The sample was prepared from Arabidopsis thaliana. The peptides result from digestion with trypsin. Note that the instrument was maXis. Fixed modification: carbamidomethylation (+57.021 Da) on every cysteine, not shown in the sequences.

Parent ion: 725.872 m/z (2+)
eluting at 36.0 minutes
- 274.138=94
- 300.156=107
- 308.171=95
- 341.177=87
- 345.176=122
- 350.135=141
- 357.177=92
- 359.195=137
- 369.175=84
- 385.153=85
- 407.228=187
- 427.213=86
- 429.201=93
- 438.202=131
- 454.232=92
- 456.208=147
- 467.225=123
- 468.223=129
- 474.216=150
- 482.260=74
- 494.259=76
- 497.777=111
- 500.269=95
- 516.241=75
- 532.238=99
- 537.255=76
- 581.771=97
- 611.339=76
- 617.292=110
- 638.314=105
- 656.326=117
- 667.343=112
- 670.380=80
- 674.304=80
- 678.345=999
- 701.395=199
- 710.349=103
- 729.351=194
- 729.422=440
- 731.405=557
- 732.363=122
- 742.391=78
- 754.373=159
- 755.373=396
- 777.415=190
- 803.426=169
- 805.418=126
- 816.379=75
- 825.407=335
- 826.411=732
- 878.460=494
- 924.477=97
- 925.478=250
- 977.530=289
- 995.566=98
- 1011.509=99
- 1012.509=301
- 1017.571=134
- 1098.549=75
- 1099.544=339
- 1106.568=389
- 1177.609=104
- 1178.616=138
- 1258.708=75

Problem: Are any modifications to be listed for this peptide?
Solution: No, none to report.

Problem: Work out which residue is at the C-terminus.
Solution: Lysine, written K.

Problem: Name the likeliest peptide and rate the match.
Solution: SSVAEVTVPSSPYK
Match confidence: 99%

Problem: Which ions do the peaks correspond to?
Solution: {"b3+": 274.138, "internal-VAE": 300.156, "b4+": 345.176, "internal-PSSP": 369.175, "y3+": 407.228, "b5-H2O+": 456.208, "b5+": 474.216, "y4+": 494.259, "internal-PSSPY": 532.238, "b7-H2O+": 656.326, "y6+": 678.345, "y7+": 777.415, "y8+": 878.460, "y9+": 977.530, "y10+": 1106.568, "y11+": 1177.609, "y11+ iso1": 1178.616}

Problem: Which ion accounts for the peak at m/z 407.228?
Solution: m/z 407.228 is identified as y3+, representing the last 3 residues (PYK), charge 1+.